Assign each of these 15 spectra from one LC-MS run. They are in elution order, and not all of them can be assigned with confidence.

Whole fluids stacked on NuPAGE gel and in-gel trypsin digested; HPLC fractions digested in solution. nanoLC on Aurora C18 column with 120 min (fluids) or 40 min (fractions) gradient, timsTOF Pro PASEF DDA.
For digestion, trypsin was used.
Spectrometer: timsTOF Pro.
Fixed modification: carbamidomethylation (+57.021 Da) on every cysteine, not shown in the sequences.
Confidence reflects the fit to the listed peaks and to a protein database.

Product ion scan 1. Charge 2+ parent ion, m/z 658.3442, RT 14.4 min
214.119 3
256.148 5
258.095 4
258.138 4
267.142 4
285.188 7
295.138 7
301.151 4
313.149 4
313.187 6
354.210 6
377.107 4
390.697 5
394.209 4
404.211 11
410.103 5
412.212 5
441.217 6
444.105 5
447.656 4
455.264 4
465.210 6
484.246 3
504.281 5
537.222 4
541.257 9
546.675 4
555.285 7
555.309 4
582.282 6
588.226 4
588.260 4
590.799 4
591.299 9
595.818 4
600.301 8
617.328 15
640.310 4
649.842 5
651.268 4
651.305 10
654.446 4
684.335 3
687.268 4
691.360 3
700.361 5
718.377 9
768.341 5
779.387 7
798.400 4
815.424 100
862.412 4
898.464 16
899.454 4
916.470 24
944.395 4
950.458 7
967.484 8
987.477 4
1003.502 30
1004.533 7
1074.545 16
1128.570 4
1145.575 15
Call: VAAASTPTNVEQK
Estimated confidence: 99%
Chemical formula: C55H94N16O21
Calculated monoisotopic mass: 1314.6779 Da
Bond coverage: 8 of 12
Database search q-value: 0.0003
Order not fixed by the main ion series: V1-A2, N9-V10, E11-K13
Peaks accounted for: {"815.424": "y7", "1003.502": "y9", "916.470": "y8", "1074.545": "y10", "898.464": "y8-18", "617.328": "y5", "1145.575": "y11", "404.211": "y3", "718.377": "y6", "541.257": "PTNVE internal", "600.301": "y5-17", "295.138": "PTN-18 internal", "313.187": "b4", "700.361": "y6-18", "899.454": "y8-17", "301.151": "AAAS internal", "798.400": "y7-17", "313.149": "PTN internal", "214.119": "NV internal"}

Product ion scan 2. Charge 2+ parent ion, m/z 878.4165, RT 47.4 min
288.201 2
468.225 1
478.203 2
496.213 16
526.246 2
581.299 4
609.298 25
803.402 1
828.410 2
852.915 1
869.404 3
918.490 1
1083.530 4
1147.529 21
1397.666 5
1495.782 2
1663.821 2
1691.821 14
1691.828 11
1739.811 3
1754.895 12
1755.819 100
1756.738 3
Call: [Acetyl]-AGTSHIPVEEM[Oxidation]EELR
Estimated confidence: 90%
Chemical formula: C73H118N20O28S
Calculated monoisotopic mass: 1754.8145 Da
Bond coverage: 4 of 14
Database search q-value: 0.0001
Order not fixed by the main ion series: A1-S4, P7-E13, L14-R15
Peaks accounted for: {"1755.819": "p", "609.298": "b6", "1147.529": "y9", "496.213": "b5", "1397.666": "y11", "581.299": "a6", "1083.530": "y9-64", "869.404": "p-18^2+", "478.203": "b5-18", "288.201": "y2"}

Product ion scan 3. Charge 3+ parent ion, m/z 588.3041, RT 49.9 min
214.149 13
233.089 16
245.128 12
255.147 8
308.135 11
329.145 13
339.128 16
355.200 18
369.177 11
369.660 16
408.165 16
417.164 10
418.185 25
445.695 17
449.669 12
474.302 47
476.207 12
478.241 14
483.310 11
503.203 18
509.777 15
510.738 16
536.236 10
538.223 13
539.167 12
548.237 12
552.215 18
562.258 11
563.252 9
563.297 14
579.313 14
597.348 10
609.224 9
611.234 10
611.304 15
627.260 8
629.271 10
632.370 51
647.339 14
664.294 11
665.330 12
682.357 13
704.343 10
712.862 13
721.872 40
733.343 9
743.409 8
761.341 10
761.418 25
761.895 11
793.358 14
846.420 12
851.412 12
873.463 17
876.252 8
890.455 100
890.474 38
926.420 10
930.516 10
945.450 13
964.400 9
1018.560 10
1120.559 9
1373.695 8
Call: QLPDGSFKEESAVLSR
Estimated confidence: 90%
Chemical formula: C76H123N21O27
Calculated monoisotopic mass: 1761.8897 Da
Bond coverage: 6 of 15
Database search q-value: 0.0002
Order not fixed by the main ion series: Q1-P3, D4-F7, S11-A12, V13-R16
Peaks accounted for: {"890.455": "y8", "632.370": "y6", "474.302": "y4", "761.418": "y7", "873.463": "b8", "509.777": "y9^2+", "712.862": "y13^2+", "245.128": "y2-17", "704.343": "y13-17^2+", "417.164": "EESA internal", "1018.560": "y9", "743.409": "y7-18"}

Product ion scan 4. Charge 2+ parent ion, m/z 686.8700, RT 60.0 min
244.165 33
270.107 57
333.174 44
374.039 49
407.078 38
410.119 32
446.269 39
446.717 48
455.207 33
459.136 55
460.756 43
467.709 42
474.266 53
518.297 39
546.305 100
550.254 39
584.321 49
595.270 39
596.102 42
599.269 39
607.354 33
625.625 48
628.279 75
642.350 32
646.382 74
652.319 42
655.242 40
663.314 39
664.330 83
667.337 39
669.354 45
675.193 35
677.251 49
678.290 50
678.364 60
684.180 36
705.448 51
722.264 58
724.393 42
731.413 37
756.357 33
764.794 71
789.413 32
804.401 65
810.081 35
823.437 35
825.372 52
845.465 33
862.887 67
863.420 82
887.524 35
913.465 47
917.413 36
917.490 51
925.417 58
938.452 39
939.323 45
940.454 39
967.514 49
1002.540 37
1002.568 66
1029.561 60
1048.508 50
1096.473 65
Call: EELNQISLLGEK
Estimated confidence: 90%
Chemical formula: C59H101N15O22
Calculated monoisotopic mass: 1371.7246 Da
Bond coverage: 4 of 11
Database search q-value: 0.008
Order not fixed by the main ion series: E1-N4, Q5-I6, S7-L8, G10-K12
Peaks accounted for: {"646.382": "y6", "678.364": "p-17^2+", "333.174": "y3", "446.269": "y4", "887.524": "y8"}

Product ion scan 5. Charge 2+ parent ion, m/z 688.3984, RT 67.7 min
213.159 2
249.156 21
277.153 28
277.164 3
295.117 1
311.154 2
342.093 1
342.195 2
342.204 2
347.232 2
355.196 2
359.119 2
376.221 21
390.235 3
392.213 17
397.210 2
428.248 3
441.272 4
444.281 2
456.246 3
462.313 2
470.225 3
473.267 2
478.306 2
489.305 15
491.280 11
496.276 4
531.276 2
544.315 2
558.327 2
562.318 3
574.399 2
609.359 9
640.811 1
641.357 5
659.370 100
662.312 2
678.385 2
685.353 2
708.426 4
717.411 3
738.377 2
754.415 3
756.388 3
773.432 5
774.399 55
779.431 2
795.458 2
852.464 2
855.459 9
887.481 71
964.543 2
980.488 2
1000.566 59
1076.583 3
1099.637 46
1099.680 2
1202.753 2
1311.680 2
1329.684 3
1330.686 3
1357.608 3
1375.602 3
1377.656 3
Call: YIVILDPAVSTGK
Estimated confidence: 99%
Chemical formula: C64H106N14O19
Calculated monoisotopic mass: 1374.7759 Da
Bond coverage: 8 of 12
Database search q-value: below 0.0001
Order not fixed by the main ion series: Y1-I2, S10-K13
Peaks accounted for: {"659.370": "y7", "887.481": "y9", "1000.566": "y10", "774.399": "y8", "1099.637": "y11", "277.153": "b2", "376.221": "b3", "249.156": "a2", "392.213": "y4", "489.305": "b4", "491.280": "y5", "641.357": "y7-18", "441.272": "VILD internal", "717.411": "b6", "562.318": "y6", "756.388": "y8-18", "456.246": "PAVST internal", "355.196": "PAVS internal", "473.267": "y5-18", "213.159": "IV internal", "342.204": "ILD internal"}

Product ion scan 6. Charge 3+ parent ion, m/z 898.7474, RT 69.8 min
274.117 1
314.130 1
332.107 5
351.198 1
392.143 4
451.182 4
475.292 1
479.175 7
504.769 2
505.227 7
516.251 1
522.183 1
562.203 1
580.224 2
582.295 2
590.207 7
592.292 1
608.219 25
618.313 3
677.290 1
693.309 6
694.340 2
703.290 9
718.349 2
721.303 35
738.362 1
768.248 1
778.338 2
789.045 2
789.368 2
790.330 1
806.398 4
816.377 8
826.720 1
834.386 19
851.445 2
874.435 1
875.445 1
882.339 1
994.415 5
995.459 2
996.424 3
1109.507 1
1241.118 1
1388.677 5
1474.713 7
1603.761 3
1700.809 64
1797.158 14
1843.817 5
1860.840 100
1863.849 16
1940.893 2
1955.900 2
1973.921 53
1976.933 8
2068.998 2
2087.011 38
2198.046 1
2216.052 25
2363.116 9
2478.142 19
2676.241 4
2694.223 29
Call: SEDFELICPESPDTTVKHTEFGR
Estimated confidence: 90%
Chemical formula: C116H176N30O42S
Calculated monoisotopic mass: 2693.2279 Da
Bond coverage: 11 of 22
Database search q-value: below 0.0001
Order not fixed by the main ion series: S1-E2, P12-V16, K17-R23
Peaks accounted for: {"1860.840": "y16", "1700.809": "y15", "1973.921": "y17", "2087.011": "y18", "721.303": "b6", "2694.223": "p", "2216.052": "y19", "608.219": "b5", "834.386": "b7", "2478.142": "y21", "703.290": "b6-18", "2363.116": "y20", "816.377": "b7-18", "590.207": "b5-18", "479.175": "b4", "1474.713": "y13", "505.227": "DFEL internal", "693.309": "a6", "1843.817": "y16-17", "994.415": "b8", "332.107": "b3", "451.182": "a4", "392.143": "EDF internal", "1603.761": "y14", "2068.998": "y18-18", "1955.900": "y17-18", "694.340": "y12^2+", "580.224": "a5", "2198.046": "y19-18", "875.445": "y7 M+1", "874.435": "y7", "826.720": "y21^3+"}

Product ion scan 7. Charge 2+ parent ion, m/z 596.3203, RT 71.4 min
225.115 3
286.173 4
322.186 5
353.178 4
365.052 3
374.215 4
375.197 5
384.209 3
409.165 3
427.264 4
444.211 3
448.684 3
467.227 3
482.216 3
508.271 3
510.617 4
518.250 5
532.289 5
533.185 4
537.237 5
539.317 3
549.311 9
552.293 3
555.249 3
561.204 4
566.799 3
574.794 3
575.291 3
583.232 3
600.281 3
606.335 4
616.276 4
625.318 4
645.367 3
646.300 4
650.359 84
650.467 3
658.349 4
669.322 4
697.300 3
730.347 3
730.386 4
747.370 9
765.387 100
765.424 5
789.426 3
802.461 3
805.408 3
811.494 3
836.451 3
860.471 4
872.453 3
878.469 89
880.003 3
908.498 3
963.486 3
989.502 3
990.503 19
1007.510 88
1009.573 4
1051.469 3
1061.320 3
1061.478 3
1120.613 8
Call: ALELDTNLFR
Estimated confidence: 99%
Chemical formula: C53H86N14O17
Calculated monoisotopic mass: 1190.6295 Da
Bond coverage: 6 of 9
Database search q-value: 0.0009
Order not fixed by the main ion series: A1-L2, N7-L8, F9-R10
Peaks accounted for: {"765.387": "y6", "878.469": "y7", "1007.510": "y8", "650.359": "y5", "747.370": "y6-18", "549.311": "y4", "322.186": "y2", "532.289": "y4-17", "286.173": "a3", "625.318": "b6-18", "989.502": "y8-18", "552.293": "y9-17^2+"}

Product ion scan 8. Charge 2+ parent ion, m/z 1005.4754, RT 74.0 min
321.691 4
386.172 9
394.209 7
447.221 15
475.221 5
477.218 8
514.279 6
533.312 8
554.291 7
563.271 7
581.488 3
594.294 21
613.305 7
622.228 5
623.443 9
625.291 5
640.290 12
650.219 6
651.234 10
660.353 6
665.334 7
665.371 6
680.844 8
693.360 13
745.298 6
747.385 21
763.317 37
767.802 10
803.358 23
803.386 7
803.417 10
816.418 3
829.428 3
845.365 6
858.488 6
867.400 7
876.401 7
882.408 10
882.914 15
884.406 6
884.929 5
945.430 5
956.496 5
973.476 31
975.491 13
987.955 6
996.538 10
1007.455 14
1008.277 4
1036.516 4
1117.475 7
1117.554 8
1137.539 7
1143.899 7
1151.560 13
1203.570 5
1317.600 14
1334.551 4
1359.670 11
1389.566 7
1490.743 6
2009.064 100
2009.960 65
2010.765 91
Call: FVFAEVNSDVVYYQSDK
Estimated confidence: 90%
Chemical formula: C93H132N20O30
Calculated monoisotopic mass: 2008.9418 Da
Bond coverage: 7 of 16
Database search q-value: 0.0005
Order not fixed by the main ion series: F1-V2, A4-E5, S8-V11, Y13-K17
Peaks accounted for: {"2009.960": "p", "803.358": "y6", "594.294": "b5", "882.914": "y15^2+ M+1", "1317.600": "y11", "693.360": "b6", "640.290": "y5", "882.408": "y15^2+", "394.209": "b3", "665.371": "a6", "884.406": "y7-18", "1203.570": "y10"}

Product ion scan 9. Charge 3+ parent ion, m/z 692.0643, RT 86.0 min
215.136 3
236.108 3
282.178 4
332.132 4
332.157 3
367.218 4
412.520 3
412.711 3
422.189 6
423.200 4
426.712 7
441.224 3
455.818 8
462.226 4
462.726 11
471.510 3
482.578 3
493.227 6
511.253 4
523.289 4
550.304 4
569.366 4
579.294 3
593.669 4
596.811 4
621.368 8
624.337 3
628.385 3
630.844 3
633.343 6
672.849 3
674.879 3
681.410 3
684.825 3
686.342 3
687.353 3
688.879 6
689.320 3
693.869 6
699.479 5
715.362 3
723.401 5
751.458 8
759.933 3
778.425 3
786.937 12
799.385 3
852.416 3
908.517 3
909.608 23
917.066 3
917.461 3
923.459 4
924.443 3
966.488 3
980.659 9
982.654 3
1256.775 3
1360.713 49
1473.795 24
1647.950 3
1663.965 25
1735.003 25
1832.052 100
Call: ELPAYVFHHAPLLNLVLK
Estimated confidence: 90%
Chemical formula: C101H156N24O23
Calculated monoisotopic mass: 2073.1775 Da
Bond coverage: 6 of 17
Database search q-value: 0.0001
Order not fixed by the main ion series: E1-L2, Y5-H9, P11-L12, L13-K18
Peaks accounted for: {"1832.052": "y16", "1735.003": "y15", "1663.965": "y14", "909.608": "y8", "980.659": "y9", "493.227": "FHHA internal", "699.479": "y6", "282.178": "LPA internal", "569.366": "y5-17", "332.157": "PAY internal", "215.136": "a2"}

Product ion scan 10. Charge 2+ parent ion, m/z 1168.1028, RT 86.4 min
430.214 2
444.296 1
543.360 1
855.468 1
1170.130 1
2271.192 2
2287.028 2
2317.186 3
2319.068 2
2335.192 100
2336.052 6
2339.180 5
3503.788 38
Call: GSLQYEFATEILQTPIHLM[Oxidation]K
Estimated confidence: 60%
Peaks accounted for: {"2335.192": "p", "855.468": "y7"}
Likely also present: CGLVPVM[Oxidation]VEQSNQQSCNDGGEASSYFVVAVVR (3+, m/z 1168.21): b4 430.214, y4 444.296, y5 543.360, y21 2287.028

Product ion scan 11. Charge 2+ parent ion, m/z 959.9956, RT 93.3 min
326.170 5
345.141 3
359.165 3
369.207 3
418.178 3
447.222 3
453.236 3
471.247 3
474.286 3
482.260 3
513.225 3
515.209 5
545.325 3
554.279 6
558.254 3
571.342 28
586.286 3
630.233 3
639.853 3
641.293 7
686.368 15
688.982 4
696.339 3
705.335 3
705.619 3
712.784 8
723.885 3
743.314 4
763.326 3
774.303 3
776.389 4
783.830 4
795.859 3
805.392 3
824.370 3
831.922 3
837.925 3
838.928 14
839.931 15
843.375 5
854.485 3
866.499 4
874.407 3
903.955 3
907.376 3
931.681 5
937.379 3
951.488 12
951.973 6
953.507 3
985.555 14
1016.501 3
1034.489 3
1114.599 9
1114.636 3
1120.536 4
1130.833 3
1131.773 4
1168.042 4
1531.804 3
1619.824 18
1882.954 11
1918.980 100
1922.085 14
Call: LEGPFNFESVIDPIDVK
Estimated confidence: 99%
Chemical formula: C89H135N19O28
Calculated monoisotopic mass: 1917.9724 Da
Bond coverage: 8 of 16
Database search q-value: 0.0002
Order not fixed by the main ion series: L1-E2, P4-F7, S9-V10, I14-K17
Peaks accounted for: {"1918.980": "p", "571.342": "y5", "1619.824": "y14", "686.368": "y6", "838.928": "y15^2+", "985.555": "y9", "951.488": "p-17^2+", "1114.599": "y10", "641.293": "b6-17", "326.170": "IDP internal", "1120.536": "b10", "805.392": "b7", "474.286": "y4"}

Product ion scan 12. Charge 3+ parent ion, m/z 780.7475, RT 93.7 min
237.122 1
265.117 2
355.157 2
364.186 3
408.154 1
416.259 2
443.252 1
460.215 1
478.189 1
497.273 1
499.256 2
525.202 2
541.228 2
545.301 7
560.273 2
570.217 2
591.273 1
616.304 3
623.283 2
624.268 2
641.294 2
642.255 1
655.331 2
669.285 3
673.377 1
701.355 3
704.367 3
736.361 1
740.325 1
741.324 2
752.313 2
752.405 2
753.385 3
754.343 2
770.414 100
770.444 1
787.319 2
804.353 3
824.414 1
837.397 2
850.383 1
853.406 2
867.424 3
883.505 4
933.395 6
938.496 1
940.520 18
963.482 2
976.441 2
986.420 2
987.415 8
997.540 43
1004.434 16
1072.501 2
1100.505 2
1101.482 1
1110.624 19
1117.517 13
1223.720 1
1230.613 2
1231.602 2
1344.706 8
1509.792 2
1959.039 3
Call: TYVYNYEALLLGGLPQEGLAR
Estimated confidence: 99%
Chemical formula: C108H166N26O32
Calculated monoisotopic mass: 2339.2161 Da
Bond coverage: 14 of 20
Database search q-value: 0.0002
Order not fixed by the main ion series: T1-Y2, Y4-N5, P15-Q16, G18-R21
Peaks accounted for: {"770.414": "y7", "997.540": "y10", "1110.624": "y11", "940.520": "y9", "1004.434": "b8", "1117.517": "b9", "987.415": "b8-17", "545.301": "y5", "933.395": "b7", "883.505": "y8", "364.186": "b3", "804.353": "b6", "753.385": "y7-17", "1959.039": "y18-18", "416.259": "y4", "570.217": "YNYE internal", "787.319": "b6-17", "624.268": "b5-17", "265.117": "b2", "1230.613": "b10", "986.420": "b8-18", "641.294": "b5", "752.405": "y7-18", "976.441": "a8", "623.283": "b5-18", "1223.720": "y12", "237.122": "a2", "478.189": "NYEA internal"}

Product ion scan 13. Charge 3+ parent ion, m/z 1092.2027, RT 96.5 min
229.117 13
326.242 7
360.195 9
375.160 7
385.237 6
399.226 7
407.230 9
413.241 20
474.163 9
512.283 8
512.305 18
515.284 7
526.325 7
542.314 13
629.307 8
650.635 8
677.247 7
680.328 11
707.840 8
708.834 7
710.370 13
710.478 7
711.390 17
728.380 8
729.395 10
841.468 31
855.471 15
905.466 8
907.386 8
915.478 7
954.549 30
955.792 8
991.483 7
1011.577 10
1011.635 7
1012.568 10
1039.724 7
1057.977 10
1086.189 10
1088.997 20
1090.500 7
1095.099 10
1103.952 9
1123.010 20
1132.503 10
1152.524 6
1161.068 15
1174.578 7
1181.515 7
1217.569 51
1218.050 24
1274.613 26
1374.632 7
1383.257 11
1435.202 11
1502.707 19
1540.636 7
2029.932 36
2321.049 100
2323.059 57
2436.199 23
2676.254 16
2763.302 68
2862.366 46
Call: ADIIVSELLGSFGDNELSPECLDGAQHFLK
Estimated confidence: 90%
Chemical formula: C144H224N36O49S
Calculated monoisotopic mass: 3273.5864 Da
Bond coverage: 11 of 29
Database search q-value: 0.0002
Order not fixed by the main ion series: A1-I4, G13-S18, P19-L22, D23-K30
Peaks accounted for: {"2321.049": "y21", "2763.302": "y25", "1217.569": "y22^2+", "2862.366": "y26", "2029.932": "y18", "841.468": "b8", "954.549": "b9", "1088.997": "y19^2+", "413.241": "b4", "512.305": "b5", "2676.254": "y24", "710.370": "b7-18", "229.117": "DI internal", "1011.577": "b10", "1132.503": "y20^2+", "1086.189": "p-18^3+", "474.163": "SPEC internal", "707.840": "y12^2+", "728.380": "b7", "326.242": "IIV internal", "915.478": "y8", "1152.524": "y21-17^2+"}

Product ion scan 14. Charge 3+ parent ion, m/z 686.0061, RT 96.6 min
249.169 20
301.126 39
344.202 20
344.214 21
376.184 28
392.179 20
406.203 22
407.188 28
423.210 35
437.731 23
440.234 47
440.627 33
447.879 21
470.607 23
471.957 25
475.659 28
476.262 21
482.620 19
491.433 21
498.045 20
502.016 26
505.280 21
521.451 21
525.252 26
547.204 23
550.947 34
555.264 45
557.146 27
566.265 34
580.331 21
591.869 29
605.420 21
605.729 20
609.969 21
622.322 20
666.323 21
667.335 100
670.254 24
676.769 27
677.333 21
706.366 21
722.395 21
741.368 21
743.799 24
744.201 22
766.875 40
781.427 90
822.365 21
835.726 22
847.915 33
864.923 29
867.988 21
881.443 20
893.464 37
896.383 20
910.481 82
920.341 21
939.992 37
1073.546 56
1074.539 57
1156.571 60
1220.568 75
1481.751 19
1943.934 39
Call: ITFVDFIM[Oxidation]YELLDQHR
Estimated confidence: 90%
Chemical formula: C95H142N22O27S
Calculated monoisotopic mass: 2055.0135 Da
Bond coverage: 8 of 15
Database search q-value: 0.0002
Order not fixed by the main ion series: I1-F3, V4-F6, Q14-R16
Peaks accounted for: {"667.335": "y10^2+", "781.427": "y6", "910.481": "y7", "1220.568": "y9", "1156.571": "y9-64", "1073.546": "y8", "440.234": "y3", "555.264": "y4", "893.464": "y7-17", "423.210": "y3-17", "847.915": "y13^2+", "376.184": "DFI internal", "344.202": "b3-18"}

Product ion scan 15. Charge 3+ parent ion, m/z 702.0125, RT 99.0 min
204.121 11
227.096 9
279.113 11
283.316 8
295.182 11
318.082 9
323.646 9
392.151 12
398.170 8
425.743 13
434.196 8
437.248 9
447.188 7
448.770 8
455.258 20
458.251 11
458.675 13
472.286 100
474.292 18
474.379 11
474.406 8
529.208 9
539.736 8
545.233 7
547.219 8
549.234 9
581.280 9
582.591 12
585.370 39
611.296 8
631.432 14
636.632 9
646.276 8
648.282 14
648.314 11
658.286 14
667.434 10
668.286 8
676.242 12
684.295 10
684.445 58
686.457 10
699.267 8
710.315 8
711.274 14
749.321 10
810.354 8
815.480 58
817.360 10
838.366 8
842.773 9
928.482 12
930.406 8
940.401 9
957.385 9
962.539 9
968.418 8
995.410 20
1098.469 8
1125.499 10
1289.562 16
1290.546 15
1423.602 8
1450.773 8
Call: NAFTEM[Oxidation]LGDFFMVIPSIR
Estimated confidence: 90%
Chemical formula: C96H146N22O27S2
Calculated monoisotopic mass: 2103.0169 Da
Bond coverage: 7 of 17
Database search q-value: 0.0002
Order not fixed by the main ion series: N1-T4, E5-D9, P15-R18
Peaks accounted for: {"472.286": "y4", "815.480": "y7", "684.445": "y6", "585.370": "y5", "455.258": "y4-17", "995.410": "b9", "1289.562": "b11", "962.539": "y8", "646.276": "b6-64", "434.196": "b4", "447.188": "EM[Oxidation]LG internal", "545.233": "b5-18"}